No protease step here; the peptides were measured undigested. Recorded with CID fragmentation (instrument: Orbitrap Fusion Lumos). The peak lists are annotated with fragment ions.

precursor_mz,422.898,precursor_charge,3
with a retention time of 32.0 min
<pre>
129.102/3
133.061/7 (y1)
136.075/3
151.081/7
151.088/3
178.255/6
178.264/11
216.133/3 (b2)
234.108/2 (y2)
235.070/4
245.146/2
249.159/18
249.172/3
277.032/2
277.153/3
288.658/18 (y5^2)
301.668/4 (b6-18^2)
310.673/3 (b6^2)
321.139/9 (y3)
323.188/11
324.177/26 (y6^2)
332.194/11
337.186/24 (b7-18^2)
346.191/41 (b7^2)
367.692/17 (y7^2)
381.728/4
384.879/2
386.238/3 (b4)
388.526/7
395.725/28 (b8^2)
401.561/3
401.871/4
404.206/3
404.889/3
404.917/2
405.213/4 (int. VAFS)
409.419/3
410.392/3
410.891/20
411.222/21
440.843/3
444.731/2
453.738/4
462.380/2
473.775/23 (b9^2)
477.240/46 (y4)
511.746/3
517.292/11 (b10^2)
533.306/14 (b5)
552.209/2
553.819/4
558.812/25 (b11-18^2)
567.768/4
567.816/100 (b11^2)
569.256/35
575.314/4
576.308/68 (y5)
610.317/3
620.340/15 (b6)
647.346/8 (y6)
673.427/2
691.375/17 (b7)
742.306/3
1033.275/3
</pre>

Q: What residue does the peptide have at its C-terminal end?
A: The residue is asparagine (N).

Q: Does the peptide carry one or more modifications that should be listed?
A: No reportable modification.

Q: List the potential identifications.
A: SKVAFSAVRSTN (prob. 99%)